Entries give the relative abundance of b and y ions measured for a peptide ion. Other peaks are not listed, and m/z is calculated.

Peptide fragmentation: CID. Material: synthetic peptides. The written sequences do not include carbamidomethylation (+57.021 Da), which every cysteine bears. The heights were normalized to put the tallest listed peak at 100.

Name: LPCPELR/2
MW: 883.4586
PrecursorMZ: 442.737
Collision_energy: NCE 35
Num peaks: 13
175.119 2 y1
211.144 5 b2
257.653 7 y4++
288.203 21 y2
337.668 33 y5++
371.175 13 b3
386.195 100 y6++
417.246 2 y3
514.298 34 y4
597.270 14 b5
674.329 31 y5
710.354 1 b6
771.382 5 y6

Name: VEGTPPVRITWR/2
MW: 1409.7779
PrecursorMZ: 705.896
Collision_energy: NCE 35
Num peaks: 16
229.118 2 b2
286.140 2 b3
361.198 2 y2
387.187 2 b4
462.246 4 y3
512.806 24 y8++
563.330 2 y9++
575.330 6 y4
591.841 100 y10++
618.840 1 b11++
656.362 3 y11++
836.462 3 b8
949.547 1 b9
1024.605 4 y8
1050.594 3 b10
1236.674 8 b11

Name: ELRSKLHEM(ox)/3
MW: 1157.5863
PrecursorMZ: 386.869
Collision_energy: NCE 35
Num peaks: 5
166.053 5 y1
295.096 2 y2
380.687 100 y6++
432.756 18 b7++
497.277 15 b8++

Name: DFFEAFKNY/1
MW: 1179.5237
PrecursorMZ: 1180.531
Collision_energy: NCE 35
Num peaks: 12
410.171 5 b3
424.219 19 y3
539.214 9 b4
571.287 20 y4
610.251 46 b5
642.325 22 y5
757.319 71 b6
771.367 10 y6
885.414 12 b7
918.436 12 y7
999.457 100 b8
1065.504 37 y8

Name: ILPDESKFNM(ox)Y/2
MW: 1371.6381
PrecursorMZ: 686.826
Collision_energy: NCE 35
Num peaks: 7
227.175 1 b2
573.742 100 y9++
596.289 3 b10++
630.284 2 y10++
655.330 1 b6
805.355 1 y6
1146.477 9 y9

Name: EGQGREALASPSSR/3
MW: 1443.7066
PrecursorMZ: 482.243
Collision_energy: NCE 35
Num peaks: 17
223.622 26 y4++
267.138 19 y5++
302.656 7 y6++
349.183 9 y3
359.198 5 y7++
364.670 5 b7++
421.212 37 b8++
446.236 100 y4
456.730 53 b9++
500.246 30 b10++
533.268 67 y5
565.799 9 y11++
604.305 53 y6
717.389 7 y7
728.332 5 b7
841.416 5 b8
912.453 2 b9

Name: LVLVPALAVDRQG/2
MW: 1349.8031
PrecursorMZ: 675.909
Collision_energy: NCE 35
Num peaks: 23
213.160 6 b2
326.244 21 b3
360.199 2 y3
425.312 24 b4
463.756 9 y9++
475.226 4 y4
513.291 5 y10++
569.833 4 y11++
574.294 7 y5
593.402 2 b6
619.367 1 y12++
638.393 7 b12++
645.331 7 y6
706.486 4 b7
758.416 2 y7
777.523 4 b8
829.453 1 y8
876.592 3 b9
926.505 100 y9
991.619 1 b10
1025.574 7 y10
1138.658 6 y11
1147.720 5 b11

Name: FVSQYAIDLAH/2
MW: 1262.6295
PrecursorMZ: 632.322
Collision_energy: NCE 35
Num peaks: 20
227.114 3 y2
247.144 21 b2
334.176 5 b3
340.198 6 y3
455.225 30 y4
462.235 7 b4
509.254 28 y9++
558.788 2 y10++
568.309 22 y5
625.298 9 b5
639.346 22 y6
696.335 9 b6
802.409 44 y7
809.419 16 b7
924.446 6 b8
930.468 10 y8
1017.500 100 y9
1037.530 4 b9
1108.567 7 b10
1116.568 1 y10

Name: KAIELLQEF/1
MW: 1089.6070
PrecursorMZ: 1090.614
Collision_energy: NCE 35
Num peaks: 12
313.223 1 b3
423.187 2 y3
442.266 5 b4
536.271 1 y4
555.350 19 b5
649.356 3 y5
668.434 48 b6
778.398 17 y6
796.493 45 b7
891.482 2 y7
925.535 100 b8
962.519 1 y8

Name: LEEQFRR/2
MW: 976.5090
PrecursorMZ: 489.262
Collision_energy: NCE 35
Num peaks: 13
175.119 18 y1
243.134 15 b2
303.677 34 y4++
331.220 2 y2
368.198 100 y5++
372.177 3 b3
432.720 10 y6++
478.288 5 y3
500.235 1 b4
606.347 3 y4
647.304 1 b5
735.390 4 y5
803.405 27 b6

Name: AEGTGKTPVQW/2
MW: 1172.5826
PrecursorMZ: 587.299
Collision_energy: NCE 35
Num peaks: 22
201.087 15 b2
205.097 39 y1
258.108 4 b3
333.156 31 y2
359.156 16 b4
416.178 3 b5
421.224 4 b9++
458.748 4 y8++
485.254 71 b10++
487.259 20 y9++
529.277 34 y4
544.273 20 b6
551.780 4 y10++
630.325 25 y5
645.320 29 b7
742.373 1 b8
758.420 8 y6
815.441 43 y7
841.441 73 b9
916.489 8 y8
969.500 100 b10
973.510 51 y9

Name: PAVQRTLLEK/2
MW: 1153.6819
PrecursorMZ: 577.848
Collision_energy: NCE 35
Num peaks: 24
169.097 8 b2
268.166 9 b3
276.155 22 y2
276.666 2 b5++
327.190 3 b6++
383.732 12 b7++
389.239 25 y3
396.224 4 b4
440.274 16 b8++
444.269 2 y7++
493.803 50 y8++
502.324 8 y4
504.795 49 b9++
529.322 39 y9++
552.325 16 b5
603.371 9 y5
653.373 8 b6
759.472 16 y6
766.457 49 b7
879.541 100 b8
887.531 25 y7
986.599 21 y8
1008.584 90 b9
1057.636 9 y9

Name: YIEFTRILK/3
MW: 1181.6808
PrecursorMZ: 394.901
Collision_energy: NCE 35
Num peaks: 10
147.113 4 y1
260.197 2 y2
277.155 14 b2
315.719 2 y5++
373.281 5 y3
389.253 13 y6++
453.774 100 y7++
462.253 2 b7++
510.316 29 y8++
518.795 2 b8++